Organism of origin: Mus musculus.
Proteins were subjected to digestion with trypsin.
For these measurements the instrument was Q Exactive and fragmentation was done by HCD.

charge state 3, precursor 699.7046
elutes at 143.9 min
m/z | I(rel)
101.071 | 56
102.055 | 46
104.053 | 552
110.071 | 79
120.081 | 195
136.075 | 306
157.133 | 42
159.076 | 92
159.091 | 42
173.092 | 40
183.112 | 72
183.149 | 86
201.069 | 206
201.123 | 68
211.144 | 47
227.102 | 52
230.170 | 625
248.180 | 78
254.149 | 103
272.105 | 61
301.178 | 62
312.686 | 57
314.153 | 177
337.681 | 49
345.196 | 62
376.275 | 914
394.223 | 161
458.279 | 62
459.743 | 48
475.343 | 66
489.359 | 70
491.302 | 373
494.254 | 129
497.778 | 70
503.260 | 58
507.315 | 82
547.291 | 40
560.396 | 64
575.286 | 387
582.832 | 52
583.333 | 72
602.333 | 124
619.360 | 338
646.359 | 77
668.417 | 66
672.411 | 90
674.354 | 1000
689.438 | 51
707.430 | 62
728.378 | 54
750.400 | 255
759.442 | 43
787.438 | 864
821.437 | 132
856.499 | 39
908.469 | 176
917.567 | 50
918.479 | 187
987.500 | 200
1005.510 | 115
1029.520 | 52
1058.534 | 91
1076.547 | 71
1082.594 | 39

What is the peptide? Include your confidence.
* [TMT6plex]-DTEVLMSALSAMQDK[TMT6plex] [99%]

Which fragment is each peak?
376.275 y1; 491.302 y2; 619.360 y3; 750.400 y4; 821.437 y5; 908.469 y6; 345.196 b1; 575.286 b3; 674.354 b4; 787.438 b5; 918.479 b6; 1005.510 b7; 1076.547 b8; 602.333 y3-NH3; 301.178 y3-H2O++; 987.500 b7-H2O; 1058.534 b8-H2O; 547.291 a3; 646.359 a4; 759.442 a5; 159.076 int(SA); 183.112 int(LS-H2O); 201.123 int(LS); 101.071 immonium Q; 102.055 immonium E; 104.053 immonium M; 230.170 tag ion

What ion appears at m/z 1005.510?
It is b7 at m/z 1005.510: the first 7 residues (DTEVLMS), charge 1+.

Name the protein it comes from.
Macoilin (Maco1, Q7TQE6), residues 550 to 564.

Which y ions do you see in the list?
y1, y2, y3, y4, y5 and y6.